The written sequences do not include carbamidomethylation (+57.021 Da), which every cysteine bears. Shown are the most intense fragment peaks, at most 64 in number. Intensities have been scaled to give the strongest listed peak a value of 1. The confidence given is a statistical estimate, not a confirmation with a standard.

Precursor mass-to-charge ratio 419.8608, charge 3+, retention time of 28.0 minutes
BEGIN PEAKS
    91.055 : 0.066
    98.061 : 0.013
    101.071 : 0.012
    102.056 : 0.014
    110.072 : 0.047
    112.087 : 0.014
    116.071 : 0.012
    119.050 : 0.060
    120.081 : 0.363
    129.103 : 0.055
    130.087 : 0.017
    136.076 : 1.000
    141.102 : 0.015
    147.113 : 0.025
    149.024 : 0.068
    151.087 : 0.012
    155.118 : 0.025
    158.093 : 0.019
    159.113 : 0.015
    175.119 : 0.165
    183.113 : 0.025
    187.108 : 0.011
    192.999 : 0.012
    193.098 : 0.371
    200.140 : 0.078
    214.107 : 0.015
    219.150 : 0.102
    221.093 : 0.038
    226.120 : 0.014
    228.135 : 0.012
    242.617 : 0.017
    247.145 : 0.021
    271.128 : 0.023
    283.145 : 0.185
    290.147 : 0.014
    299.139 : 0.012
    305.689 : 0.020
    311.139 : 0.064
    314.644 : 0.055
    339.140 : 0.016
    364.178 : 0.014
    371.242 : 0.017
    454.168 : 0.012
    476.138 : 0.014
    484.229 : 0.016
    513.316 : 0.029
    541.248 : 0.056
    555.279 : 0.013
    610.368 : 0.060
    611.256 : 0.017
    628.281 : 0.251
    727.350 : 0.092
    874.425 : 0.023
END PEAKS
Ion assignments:
  175.119 y1+ +R
  311.139 b2+ +FY
  541.248 b4+ +MV
  628.281 b5+ +S
  158.093 y1-NH3+
  283.145 a2+
  159.113 internal VS-CO
  187.108 internal VS
  102.056 Imm-E
  112.087 Imm-R-NH3
  120.081 Imm-F
  136.076 Imm-Y
Best candidate: FYMVSYYER, 0.85
Modifications: none; Molecular formula: C60H80N12O16S; Intensity explained: 58%; Bond coverage: 4 of 8; Protein: WD repeat-containing protein 7 (WDR7, Q9Y4E6); Protein positions: 1356-1364; Order not shown by the fragments: F1-Y2, M3-V4, Y6-E8

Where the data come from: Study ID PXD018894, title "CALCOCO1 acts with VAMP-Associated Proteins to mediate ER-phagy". The sample was taken from Homo sapiens. Recorded for this sample: strain: Flp-In T-REx HEK293; material: cell lysate; genotype: stable expression of EGFP-CALCOCO1; treatment: bait: EGFP-CALCOCO1; extract: GFP immunoprecipitate. Protease for the digest: trypsin. Mass spectrometer: Q Exactive. Fragmentation method: HCD.